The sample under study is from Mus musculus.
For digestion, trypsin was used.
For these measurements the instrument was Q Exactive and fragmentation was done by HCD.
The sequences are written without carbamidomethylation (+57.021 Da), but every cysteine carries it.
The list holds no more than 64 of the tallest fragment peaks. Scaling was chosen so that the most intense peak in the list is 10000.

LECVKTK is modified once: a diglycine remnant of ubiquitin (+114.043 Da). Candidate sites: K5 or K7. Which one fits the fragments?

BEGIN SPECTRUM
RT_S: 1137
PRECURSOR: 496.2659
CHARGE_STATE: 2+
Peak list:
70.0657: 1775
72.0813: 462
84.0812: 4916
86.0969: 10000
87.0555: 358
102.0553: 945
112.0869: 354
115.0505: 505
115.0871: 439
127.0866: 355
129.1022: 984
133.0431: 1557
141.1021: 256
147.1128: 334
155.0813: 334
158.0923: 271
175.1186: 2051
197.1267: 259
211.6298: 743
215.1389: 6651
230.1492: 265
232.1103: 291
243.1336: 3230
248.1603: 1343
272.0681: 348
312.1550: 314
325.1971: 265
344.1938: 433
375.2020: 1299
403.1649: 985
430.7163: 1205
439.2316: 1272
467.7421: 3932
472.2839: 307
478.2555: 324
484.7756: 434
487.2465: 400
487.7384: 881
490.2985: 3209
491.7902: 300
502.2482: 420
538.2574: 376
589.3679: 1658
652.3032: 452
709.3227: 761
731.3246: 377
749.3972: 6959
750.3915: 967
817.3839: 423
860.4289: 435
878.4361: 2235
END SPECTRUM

Placement on K5 fits y1 at 147.1128 and y2 at 248.1603; placement on K7 does not. Site: K5. Peptide: LECVK(gg)TK.

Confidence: 99%
Peak identities: immonium V (72.0813) | immonium K-NH3 (84.0812) | immonium L/I (86.0969) | immonium E (102.0553) | y1-H2O (129.1022) | immonium C(cam) (133.0431) | y1 (147.1128) | a2 (215.1389) | y2-H2O (230.1492) | b2 (243.1336) | y2 (248.1603) | int(K(gg)T) (344.1938) | y5^2+ (375.2020) | b3 (403.1649) | y6-H2O^2+ (430.7163) | y3-H2O (472.2839) | y3 (490.2985) | y4 (589.3679) | y5 (749.3972) | y6-H2O (860.4289) | y6 (878.4361)